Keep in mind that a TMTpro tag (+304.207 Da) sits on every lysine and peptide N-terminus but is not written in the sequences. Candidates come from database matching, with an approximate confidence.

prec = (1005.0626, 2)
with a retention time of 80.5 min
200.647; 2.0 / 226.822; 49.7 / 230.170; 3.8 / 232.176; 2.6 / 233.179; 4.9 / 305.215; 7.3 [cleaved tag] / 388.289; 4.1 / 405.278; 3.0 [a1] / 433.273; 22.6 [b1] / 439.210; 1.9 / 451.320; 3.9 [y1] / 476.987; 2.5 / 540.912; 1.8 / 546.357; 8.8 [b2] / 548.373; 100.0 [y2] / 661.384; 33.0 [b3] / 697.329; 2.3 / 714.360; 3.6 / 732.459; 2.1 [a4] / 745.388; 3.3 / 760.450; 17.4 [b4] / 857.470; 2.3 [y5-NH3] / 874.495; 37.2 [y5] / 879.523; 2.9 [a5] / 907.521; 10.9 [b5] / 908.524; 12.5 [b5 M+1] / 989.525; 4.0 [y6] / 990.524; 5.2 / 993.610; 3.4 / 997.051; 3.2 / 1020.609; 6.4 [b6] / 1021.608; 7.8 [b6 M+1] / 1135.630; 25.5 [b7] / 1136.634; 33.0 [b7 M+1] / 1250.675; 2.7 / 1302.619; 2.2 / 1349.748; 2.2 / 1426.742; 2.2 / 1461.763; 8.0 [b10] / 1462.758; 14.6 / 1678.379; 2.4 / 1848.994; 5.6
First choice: QLDVFLDPNDPK
P(correct): 0.99
Mass error: -1.0 ppm
Share of listed intensity explained: 73%
Backbone bonds with an ion: 9 of 11
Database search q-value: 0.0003

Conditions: For digestion, trypsin was used. Run on Orbitrap Fusion Lumos.